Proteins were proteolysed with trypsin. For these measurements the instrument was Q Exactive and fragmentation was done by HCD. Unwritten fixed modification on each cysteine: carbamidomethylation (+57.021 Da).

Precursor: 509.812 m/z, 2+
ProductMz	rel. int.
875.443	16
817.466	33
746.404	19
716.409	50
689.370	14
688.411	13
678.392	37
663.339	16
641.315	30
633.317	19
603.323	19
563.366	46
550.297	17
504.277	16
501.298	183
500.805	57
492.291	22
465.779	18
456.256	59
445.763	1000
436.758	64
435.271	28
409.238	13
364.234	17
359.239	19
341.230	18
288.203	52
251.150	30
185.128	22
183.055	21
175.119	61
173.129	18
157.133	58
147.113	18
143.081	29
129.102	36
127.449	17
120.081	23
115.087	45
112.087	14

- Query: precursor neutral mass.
  1017.609 Da, calculated as (m/z − 1.00728) × 2.

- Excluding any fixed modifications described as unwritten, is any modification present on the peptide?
  No, nothing to report.

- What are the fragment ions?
  147.113,y1 +K
563.366,y4 +FLR
678.392,y5 +D
185.128,b2 +AL
341.230,b3 +R
456.256,b4 +D
603.323,b5 +F
716.409,b6 +L
436.758,b7(2+) +R
129.102,y1-18
817.466,y6-17
409.238,y6-17(2+)
465.779,y7-17(2+)
157.133,a2
688.411,a6
500.805,p-18(2+)
501.298,p-17(2+)
112.087,immonium R-17
120.081,immonium F

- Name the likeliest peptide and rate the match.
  {"ALRDFLRK": "99%"}
Likely co-fragmented peptide: AAELETDIR, charge 2, m/z 509.26; its peaks: b2 143.081, y1 175.119, y2 288.203, y4 504.277, y5 633.317, y6 746.404, y7 875.443